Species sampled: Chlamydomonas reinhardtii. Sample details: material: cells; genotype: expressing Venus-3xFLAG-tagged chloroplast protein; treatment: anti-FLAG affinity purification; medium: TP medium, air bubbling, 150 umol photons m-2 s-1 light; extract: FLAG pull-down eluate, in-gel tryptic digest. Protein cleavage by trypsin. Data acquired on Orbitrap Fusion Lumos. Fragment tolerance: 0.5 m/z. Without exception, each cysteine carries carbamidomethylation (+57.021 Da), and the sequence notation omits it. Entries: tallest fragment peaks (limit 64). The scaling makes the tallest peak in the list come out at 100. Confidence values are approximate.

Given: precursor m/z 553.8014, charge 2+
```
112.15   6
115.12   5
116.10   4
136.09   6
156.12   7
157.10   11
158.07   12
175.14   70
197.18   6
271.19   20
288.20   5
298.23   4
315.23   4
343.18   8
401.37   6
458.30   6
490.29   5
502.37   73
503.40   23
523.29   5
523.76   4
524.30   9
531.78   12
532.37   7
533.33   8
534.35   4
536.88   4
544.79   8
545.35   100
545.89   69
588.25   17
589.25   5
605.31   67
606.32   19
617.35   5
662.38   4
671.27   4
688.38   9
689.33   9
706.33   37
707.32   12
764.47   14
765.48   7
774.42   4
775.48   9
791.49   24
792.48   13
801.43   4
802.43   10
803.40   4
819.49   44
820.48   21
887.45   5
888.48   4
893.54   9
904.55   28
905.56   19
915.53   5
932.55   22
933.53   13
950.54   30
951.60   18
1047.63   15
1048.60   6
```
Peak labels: 175.14 is y1 +R, 288.20 is y2 +L, 401.37 is y3 +L, 502.37 is y4 +T, 617.35 is y5 +D, 764.47 is y6 +F, 893.54 is y7 +E, 950.54 is y8 +G, 343.18 is b3 +RGE, 490.29 is b4 +F, 605.31 is b5 +D, 706.33 is b6 +T, 819.49 is b7 +L, 932.55 is b8 +L, 157.10 is y1-H2O, 158.07 is y1-NH3, 271.19 is y2-NH3, 197.18 is b2-NH3, 588.25 is b5-NH3, 688.38 is b6-H2O, 689.33 is b6-NH3, 801.43 is b7-H2O, 802.43 is b7-NH3, 915.53 is b8-NH3, 315.23 is a3, 791.49 is a7, 904.55 is a8, 544.79 is prec-H2O 2+, 503.40 is y4 13C, 589.25 is b5-NH3 13C, 606.32 is b5 13C, 707.32 is b6 13C, 765.48 is y6 13C, 803.40 is b7-NH3 13C, 820.48 is b7 13C, 951.60 is y8 13C
Sequence: RGEFDTLLR, 0.99
PTMs: none
Chemical formula: C48H79N15O15
Source protein: PROP1-like PPR domain-containing protein (CHLRE_06g298300v5, A0A2K3DQS0)
Organism: Chlamydomonas reinhardtii
Neutral mass: 1105.588 Da